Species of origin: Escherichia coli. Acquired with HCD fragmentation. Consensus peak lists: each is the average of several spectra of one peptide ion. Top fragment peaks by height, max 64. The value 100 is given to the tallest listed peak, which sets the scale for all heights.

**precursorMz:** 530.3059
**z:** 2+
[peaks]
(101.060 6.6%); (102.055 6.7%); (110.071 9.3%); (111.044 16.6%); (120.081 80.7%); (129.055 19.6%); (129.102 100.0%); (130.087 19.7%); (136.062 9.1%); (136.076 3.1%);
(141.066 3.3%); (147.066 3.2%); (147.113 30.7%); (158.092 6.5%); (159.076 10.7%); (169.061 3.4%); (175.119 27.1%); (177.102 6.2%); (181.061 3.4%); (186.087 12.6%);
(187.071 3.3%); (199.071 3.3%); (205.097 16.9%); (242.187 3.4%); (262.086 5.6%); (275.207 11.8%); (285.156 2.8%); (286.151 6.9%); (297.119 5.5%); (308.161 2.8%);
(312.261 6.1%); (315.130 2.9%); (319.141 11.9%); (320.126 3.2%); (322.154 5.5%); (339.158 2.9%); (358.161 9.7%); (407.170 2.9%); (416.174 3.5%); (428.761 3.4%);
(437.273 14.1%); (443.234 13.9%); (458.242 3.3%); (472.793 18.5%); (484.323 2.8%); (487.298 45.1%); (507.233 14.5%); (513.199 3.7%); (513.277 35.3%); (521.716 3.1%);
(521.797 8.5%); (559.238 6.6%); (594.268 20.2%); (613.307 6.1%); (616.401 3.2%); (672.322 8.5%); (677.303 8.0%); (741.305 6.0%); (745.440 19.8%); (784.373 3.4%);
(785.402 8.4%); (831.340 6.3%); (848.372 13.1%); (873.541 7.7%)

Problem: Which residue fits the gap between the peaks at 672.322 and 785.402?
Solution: The observed gap, 113.080, agrees with the residue mass of leucine or isoleucine (L/I), 113.084.

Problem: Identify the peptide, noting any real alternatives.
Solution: DAKEDLIKK - very high, 99%

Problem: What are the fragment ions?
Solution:
- immonium E, 102.055
- y1-H2O, 129.102
- y1-NH3, 130.087
- y1, 147.113
- a2, 159.076
- b2-H2O, 169.061
- b2, 187.071
- y2, 275.207
- int(EDL), 358.161
- y7-NH3^2, 428.761
- y7^2, 437.273
- y8^2, 472.793
- parent-NH3^2, 521.797
- b5, 559.238
- y5, 616.401
- b6, 672.322
- y6, 745.440
- b7, 785.402
- y7, 873.541

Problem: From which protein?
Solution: Uncharacterized protein YahO (yahO, P75694), residues 53 to 61.

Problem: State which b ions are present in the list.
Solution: b2, b5, b6 and b7.

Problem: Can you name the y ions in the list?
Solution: y1, y2, y5, y6, y7 and y8.